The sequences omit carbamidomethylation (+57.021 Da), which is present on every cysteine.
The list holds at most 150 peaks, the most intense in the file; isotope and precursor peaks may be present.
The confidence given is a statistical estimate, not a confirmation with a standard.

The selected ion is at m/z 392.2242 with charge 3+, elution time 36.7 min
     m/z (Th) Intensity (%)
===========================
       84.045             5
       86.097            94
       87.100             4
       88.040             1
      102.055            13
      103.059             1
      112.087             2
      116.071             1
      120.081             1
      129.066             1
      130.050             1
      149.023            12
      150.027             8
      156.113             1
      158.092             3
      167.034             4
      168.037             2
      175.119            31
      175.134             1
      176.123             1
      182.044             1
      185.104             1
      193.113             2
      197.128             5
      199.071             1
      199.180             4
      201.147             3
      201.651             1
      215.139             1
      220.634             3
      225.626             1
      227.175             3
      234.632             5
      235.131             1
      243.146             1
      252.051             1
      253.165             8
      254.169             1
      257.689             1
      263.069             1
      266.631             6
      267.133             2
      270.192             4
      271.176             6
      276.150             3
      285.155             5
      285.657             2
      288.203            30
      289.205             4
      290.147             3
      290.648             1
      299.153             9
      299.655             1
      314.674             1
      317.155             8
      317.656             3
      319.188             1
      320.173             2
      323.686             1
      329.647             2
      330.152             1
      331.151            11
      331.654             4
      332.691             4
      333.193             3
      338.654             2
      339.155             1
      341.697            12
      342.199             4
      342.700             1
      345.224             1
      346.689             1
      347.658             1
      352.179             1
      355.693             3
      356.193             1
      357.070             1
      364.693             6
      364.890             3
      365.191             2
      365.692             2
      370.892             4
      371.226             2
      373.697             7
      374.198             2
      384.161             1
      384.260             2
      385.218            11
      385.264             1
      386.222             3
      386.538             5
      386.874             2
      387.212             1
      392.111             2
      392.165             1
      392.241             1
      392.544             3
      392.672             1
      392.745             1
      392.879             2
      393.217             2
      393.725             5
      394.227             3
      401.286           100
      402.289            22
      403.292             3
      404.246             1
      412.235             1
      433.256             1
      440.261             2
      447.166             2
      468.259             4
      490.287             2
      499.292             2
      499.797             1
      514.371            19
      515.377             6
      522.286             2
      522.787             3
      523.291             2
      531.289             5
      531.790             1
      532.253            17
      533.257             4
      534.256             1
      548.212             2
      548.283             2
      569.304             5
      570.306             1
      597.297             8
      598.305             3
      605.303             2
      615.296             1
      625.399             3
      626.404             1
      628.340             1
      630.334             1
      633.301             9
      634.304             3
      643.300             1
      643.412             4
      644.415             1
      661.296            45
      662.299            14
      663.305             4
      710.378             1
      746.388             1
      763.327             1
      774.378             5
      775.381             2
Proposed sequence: LRDM[Oxidation]EIILR (confidence 0.99)
Modified residues: oxidation on M4; Calculated mass: 1173.6540 Da; Precursor mass error: -2.7 ppm; Neutral mass: 1173.651 Da
Fragment ions: immonium E-18 = 84.045; immonium L/I = 86.097; immonium L/I iso1 = 87.100; immonium D = 88.040; immonium E = 102.055; immonium E iso1 = 103.059; immonium R-17 = 112.087; y1-17 = 158.092; y1 = 175.119; y1 iso1 = 176.123; b3^2 = 193.113; int II-28 = 199.180; y3^2 = 201.147; y3^2 iso1 = 201.651; int II = 227.175; b2-17 = 253.165; b2-17 iso1 = 254.169; y4^2 = 257.689; int DM[Oxidation] = 263.069; b4^2 = 266.631; b4^2 iso1 = 267.133; b2 = 270.192; y2-17 = 271.176; y2 = 288.203; y2 iso1 = 289.205; b5^2 = 331.151; b5^2 iso1 = 331.654; precursor-64^3 = 370.892; precursor-64^3 iso1 = 371.226; y3-17 = 384.260; b3 = 385.218; y3-17 iso1 = 385.264; b3 iso1 = 386.222; int DM[Oxidation]E = 392.111; y3 = 401.286; y3 iso1 = 402.289; y3 iso2 = 403.292; b4-64 = 468.259; y8-64^2 = 499.292; y8-64^2 iso1 = 499.797; y4 = 514.371; y4 iso1 = 515.377; y8-18^2 = 522.286; y8-18^2 iso1 = 522.787; y8-18^2 iso2 = 523.291; y8^2 = 531.289; y8^2 iso1 = 531.790; b4 = 532.253; b4 iso1 = 533.257; b4 iso2 = 534.256; int RDM[Oxidation]E = 548.212; b5-64 = 597.297; b5-64 iso1 = 598.305; y5-18 = 625.399; y5-18 iso1 = 626.404; a5 = 633.301; a5 iso1 = 634.304; y5 = 643.412; y5 iso1 = 644.415; b5 = 661.296; b5 iso1 = 662.299; b5 iso2 = 663.305; b6-64 = 710.378; a6 = 746.388; b6 = 774.378; b6 iso1 = 775.381

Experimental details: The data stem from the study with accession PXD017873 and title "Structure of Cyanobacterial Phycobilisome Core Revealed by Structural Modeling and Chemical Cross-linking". The biological material was derived from Synechocystis sp. PCC 6803 substr. GT-S. Experimental condition: treatment: BS3 chemical cross-linking. Digestion was done with trypsin. Acquired on Q Exactive HF.